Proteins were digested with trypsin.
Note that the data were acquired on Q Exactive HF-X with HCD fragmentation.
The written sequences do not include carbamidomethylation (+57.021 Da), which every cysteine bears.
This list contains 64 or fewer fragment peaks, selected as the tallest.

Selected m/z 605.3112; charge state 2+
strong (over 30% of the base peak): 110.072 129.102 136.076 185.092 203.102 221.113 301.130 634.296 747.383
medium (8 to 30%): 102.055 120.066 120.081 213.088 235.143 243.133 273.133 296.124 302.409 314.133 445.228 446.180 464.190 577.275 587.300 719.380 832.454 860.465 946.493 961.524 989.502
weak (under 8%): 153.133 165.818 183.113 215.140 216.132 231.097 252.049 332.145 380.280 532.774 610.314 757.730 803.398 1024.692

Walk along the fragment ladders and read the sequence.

Precursor at m/z 605.3112 and 2+, hence neutral mass 1208.608 Da.

From the N-terminus, the b series, with one proton (1.007) as its origin:
b2 301.130: +300.123 = a gap that may be H + Y, or N + W (this step gives no order)
b3 464.190: +163.060 = Y
b4 577.275: +113.085 = L/I
b5 634.296: +57.021 = G
b6 747.383: +113.087 = L/I
b7 860.465: +113.082 = L/I
b8 989.502: +129.037 = E
(MH+ - H2O) less the final b ion: 202.10 = tentatively T + T

Together the steps give [300.123 Da]YLGLLE[202.10 Da], with each open stretch written as its mass. L stands for leucine or isoleucine, which have the same mass.

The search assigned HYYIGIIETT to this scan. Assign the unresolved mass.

- HY: calculated 300.122, observed 300.123
- TT: calculated 202.095, observed 202.10
Its calculated mass is 1208.608 Da, and the precursor gives 1208.608.

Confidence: secure, 99%
Peak labels:
102.055  y1-H2O
110.072  imm H
120.066  y1
136.076  imm Y
203.102  y2-H2O
213.088  internal ET-H2O
215.140  internal IE-CO
221.113  y2
231.097  internal ET
243.133  internal IE
273.133  a2
301.130  b2
332.145  y3-H2O
445.228  y4-H2O
446.180  b3-H2O
464.190  b3
577.275  b4
634.296  b5
747.383  b6
860.465  b7
989.502  b8